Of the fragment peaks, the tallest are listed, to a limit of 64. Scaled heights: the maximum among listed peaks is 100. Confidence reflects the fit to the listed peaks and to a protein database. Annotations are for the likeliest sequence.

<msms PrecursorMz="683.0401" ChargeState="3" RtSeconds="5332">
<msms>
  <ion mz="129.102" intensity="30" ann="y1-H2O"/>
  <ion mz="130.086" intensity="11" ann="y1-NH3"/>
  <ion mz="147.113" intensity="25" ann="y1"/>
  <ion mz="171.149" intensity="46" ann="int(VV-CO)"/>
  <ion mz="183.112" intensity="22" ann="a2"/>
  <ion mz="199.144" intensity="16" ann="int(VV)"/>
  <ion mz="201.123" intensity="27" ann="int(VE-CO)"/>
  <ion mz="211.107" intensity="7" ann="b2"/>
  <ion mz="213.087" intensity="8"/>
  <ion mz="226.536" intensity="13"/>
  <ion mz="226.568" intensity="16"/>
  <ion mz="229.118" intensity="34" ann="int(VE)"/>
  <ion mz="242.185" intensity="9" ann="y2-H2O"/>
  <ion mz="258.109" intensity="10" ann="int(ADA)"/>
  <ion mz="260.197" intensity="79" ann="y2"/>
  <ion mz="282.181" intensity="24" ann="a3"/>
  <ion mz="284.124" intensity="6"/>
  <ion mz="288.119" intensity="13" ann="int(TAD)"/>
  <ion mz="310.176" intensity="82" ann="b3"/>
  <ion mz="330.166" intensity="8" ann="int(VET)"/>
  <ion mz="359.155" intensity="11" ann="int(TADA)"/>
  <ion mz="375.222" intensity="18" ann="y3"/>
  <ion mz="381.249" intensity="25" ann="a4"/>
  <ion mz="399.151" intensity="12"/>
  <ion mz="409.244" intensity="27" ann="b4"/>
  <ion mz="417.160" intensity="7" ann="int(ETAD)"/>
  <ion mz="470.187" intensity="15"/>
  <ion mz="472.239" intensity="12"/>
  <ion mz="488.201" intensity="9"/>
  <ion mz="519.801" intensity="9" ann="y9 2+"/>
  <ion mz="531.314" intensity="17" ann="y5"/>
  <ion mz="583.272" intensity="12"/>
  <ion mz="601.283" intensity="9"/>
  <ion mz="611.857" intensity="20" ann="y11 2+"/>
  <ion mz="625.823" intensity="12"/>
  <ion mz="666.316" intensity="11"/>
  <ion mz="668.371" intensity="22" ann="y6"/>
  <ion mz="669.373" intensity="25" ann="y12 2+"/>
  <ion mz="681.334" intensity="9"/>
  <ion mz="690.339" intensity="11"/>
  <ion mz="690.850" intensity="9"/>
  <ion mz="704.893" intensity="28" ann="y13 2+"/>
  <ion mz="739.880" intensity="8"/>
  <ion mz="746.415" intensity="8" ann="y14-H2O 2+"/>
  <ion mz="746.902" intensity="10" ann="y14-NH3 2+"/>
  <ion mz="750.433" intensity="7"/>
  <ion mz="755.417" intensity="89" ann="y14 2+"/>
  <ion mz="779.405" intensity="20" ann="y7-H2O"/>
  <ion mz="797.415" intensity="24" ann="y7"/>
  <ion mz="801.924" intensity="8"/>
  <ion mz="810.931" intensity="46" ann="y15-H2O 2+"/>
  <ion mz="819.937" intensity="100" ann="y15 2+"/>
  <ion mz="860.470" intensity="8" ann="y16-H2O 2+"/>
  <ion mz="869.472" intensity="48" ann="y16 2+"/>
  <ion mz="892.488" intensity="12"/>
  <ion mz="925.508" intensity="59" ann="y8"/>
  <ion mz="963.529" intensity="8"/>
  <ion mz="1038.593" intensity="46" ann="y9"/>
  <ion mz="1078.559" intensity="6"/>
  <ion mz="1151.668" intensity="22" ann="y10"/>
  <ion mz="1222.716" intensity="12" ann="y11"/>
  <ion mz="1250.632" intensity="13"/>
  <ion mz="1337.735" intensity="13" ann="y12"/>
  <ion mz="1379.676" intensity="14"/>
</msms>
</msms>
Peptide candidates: {"[-17.0265]-QVVVETADALIKEHGVDLK": "99%"}
PTMs: cyclisation to pyroglutamate on the N-terminus | Calculated monoisotopic mass: 2046.0997 Da | Mass error: -0.6 ppm | Intensity explained: 83% | Cleavages seen: 16 of 18 | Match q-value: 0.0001 | Protein: Pyruvate, phosphate dikinase (Ferpe_0884, H9UBV4) | Residues: 725-743 | Species: Fervidobacterium pennivorans | Order not fixed by the main ion series: Q1-V2, G15-V16

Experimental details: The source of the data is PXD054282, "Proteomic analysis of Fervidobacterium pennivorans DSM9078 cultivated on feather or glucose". Material from Fervidobacterium pennivorans DSM 9078 was analysed. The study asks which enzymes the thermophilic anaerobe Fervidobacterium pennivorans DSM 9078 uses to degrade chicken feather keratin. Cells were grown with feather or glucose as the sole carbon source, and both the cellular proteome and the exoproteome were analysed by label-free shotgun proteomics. Sample conditions: strain: DSM 9078; genome: CP003260. The peptides come from proteins digested with trypsin. The peptides were measured on Orbitrap Exploris 480.